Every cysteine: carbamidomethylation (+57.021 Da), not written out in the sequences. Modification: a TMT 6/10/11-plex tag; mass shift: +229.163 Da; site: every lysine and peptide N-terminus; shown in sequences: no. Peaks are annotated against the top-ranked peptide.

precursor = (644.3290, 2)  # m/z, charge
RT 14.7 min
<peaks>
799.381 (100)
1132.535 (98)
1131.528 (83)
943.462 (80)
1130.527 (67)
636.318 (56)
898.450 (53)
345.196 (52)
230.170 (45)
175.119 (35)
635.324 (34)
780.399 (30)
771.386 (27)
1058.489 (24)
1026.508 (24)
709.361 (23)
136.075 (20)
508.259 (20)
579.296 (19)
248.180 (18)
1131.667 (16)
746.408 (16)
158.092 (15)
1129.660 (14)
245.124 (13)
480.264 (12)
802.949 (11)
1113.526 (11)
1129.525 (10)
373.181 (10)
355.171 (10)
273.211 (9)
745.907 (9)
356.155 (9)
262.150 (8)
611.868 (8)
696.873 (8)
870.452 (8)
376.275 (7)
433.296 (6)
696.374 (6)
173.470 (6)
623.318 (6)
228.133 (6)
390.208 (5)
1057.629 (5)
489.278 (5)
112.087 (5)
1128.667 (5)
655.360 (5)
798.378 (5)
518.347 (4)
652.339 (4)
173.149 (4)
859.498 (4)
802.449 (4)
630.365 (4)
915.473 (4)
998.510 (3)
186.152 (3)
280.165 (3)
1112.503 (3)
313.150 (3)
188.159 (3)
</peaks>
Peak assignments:
175.119  y1 +R
262.150  y2 +S
390.208  y3 +Q
489.278  y4 +V
652.339  y5 +Y
709.361  y6 +G
780.399  y7 +A
943.462  y8 +Y
345.196  b1 +D
508.259  b2 +Y
579.296  b3 +A
636.318  b4 +G
799.381  b5 +Y
898.450  b6 +V
1026.508  b7 +Q
158.092  y1-17
245.124  y2-17
373.181  y3-17
480.264  a2
771.386  a5
870.452  a6
998.510  a7
635.324  parent-18(2+)
228.133  VQ internal
112.087  immonium R-17
136.075  immonium Y
230.170  whole tag
Assignment: DYAGYVQSR
How sure: high, 99%
Other contenders: none in contention
Theoretical neutral mass: 1286.6458 Da | Intensity explained: 58% | Cleavages seen: 8 of 8

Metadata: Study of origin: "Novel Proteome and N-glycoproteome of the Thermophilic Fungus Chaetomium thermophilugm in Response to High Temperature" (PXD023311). Material from Thermochaetoides thermophila was analysed. Sample details: strain: CGMCC 3.17990; material: mycelium; medium: CCM medium; time: 3 days growth; temperature: 30, 50 and 55 °C mixed in one TMT set; fraction: 1. The proteins were cleaved with trypsin. The mass spectrometer used was Q Exactive Plus, with HCD as the fragmentation method.